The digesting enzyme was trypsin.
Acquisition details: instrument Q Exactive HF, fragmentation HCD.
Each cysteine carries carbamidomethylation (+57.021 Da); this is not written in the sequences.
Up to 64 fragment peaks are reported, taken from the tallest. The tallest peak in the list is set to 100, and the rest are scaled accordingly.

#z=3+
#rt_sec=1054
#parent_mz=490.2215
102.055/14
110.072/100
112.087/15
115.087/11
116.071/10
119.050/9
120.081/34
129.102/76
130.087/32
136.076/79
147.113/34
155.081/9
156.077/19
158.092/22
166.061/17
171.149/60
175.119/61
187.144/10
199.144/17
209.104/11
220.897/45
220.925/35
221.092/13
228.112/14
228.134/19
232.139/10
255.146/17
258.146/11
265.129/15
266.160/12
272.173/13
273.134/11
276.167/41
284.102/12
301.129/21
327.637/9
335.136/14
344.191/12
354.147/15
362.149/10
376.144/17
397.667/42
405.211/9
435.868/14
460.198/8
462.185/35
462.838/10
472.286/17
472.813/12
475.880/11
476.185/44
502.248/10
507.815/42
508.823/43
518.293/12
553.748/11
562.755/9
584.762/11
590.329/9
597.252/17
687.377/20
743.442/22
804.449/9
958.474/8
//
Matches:
1. YHQGINAEIETR, carrying a calcium ion in place of two protons (+37.947 Da) at an undetermined site [40%]
Neutral mass: 1467.643 Da
Fragment ions: 102.055 -> immonium E; 110.072 -> immonium H; 112.087 -> immonium R-NH3; 136.076 -> immonium Y; 158.092 -> y1-NH3; 175.119 -> y1; 273.134 -> a2; 276.167 -> y2; 301.129 -> b2; 405.211 -> y3; 435.868 -> y11 3+; 476.185 -> b8 2+; 518.293 -> y4; 584.762 -> y10 2+; 597.252 -> b10 2+